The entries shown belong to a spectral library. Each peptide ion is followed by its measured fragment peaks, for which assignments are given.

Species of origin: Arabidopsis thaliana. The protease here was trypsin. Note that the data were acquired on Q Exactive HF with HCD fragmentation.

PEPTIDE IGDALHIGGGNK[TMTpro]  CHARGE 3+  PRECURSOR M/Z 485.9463
102.055 8
110.072 100 H immonium
120.081 16
136.076 19
143.118 9 a2
150.066 5
158.092 5
171.113 13 b2
175.119 19
219.770 8
223.155 26 int(LH-CO)
230.171 15
232.177 5
244.093 16 int(GDA)
251.151 24 int(LH)
305.214 28 tag ion
322.188 11 int(ALH)
336.130 5
357.177 5 b4
388.288 21
409.219 6
418.298 5
420.243 6
434.258 7
437.214 13 int(DALH)
449.215 8
451.228 6
451.320 56 y1
466.241 32
491.278 5
493.788 14 y7^2
494.236 40
579.326 10 a6
607.320 17 b6
622.385 6 y3
679.406 15 y4
705.373 11
719.400 7 y5-NH3
736.427 80 y5
849.510 31 y6
ID confidence: 99%

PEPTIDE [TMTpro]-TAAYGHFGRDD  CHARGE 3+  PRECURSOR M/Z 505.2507
110.072 100 H immonium
120.081 26 F immonium
136.076 99 Y immonium
158.093 8
167.093 12 int(GH-CO)
175.119 28
195.088 17 int(GH)
199.108 39
227.103 67
230.170 19
274.187 35
305.214 18 tag ion
326.171 10
364.252 8
373.664 13 y6^2
374.236 8
388.288 7
392.246 77
406.262 27 b1
434.257 32
451.320 45
462.194 24 y4
477.299 52 b2
477.336 14
494.237 9
508.342 10
520.342 11 a3
522.358 23
548.336 54 b3
609.263 58 y5
685.420 15
711.399 9 b4
735.385 8
746.321 11 y6
768.422 19 b5
803.342 21 y7
852.456 8
853.458 8
966.406 9 y8
1108.506 7
ID confidence: 99%

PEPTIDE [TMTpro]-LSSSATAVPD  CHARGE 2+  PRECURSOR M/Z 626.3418
102.055 6
110.072 21
120.081 7
136.076 21
155.081 8
156.077 7
175.119 11
199.108 7
213.087 7 y2-H2O
227.103 9
230.170 13
231.097 100 y2
242.113 8
305.214 15 tag ion
322.191 6
331.195 6
399.226 5
404.282 11
417.238 14
418.298 16 b1
419.257 9
451.319 25
484.178 18
505.330 9 b2
541.342 7
574.351 7 b3-H2O
592.362 13 b3
631.246 10
661.383 11 b4-H2O
679.393 22 b4
750.430 20 b5
829.345 6
833.468 24 b6-H2O
851.478 24 b6
857.341 7
904.505 13 b7-H2O
922.516 18 b7
1093.592 5
1094.594 8
1095.596 9
ID confidence: 99%

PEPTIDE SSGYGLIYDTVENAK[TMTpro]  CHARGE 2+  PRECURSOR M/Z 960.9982
136.076 43 Y immonium
193.097 17 int(GY-CO)
214.082 15 b3-H2O
219.283 15
219.296 38
221.092 19 int(GY)
230.170 23
258.144 11
278.113 26 int(GYG)
289.154 16
300.154 14
301.785 18
305.214 19 tag ion
334.177 11 int(YGL)
347.135 11
363.203 16
380.145 12 int(YDT)
388.287 14
391.196 13 int(GYGL)
417.140 19
434.166 29 b5-H2O
435.222 11
451.320 100 y1
452.176 12 b5
463.217 13
519.255 11
520.239 18
522.356 54 y2
529.240 20
537.266 27 a6
547.251 36 b6-H2O
565.261 18 b6
636.398 62 y3
748.422 18 y4-NH3
765.442 79 y4
864.518 19 y5
965.559 32 y6
1080.605 25
1243.672 39
1357.753 13
ID confidence: 99%

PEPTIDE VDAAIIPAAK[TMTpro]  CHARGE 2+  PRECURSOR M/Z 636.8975
101.071 8
102.055 12
110.072 10
119.049 7
120.081 15
136.076 100
158.092 7
175.119 17
187.072 8
215.103 12 b2
230.170 23
256.166 8 int(AAI)
258.109 33 int(DAA)
262.151 31
286.140 37 b3
305.214 21 tag ion
329.182 10 a4
345.727 7
357.177 37 b4
371.193 29 int(DAAI)
388.288 12
418.298 9
425.239 7
442.266 8 a5
451.320 45 y1
463.284 21
470.261 12 b5
522.358 30 y2
534.358 10
562.352 45
593.394 15 y3
622.261 7
647.367 10
661.421 33
690.447 76 y4
719.390 9
803.531 8 y5
807.341 17
912.525 10
922.369 10
ID confidence: 99%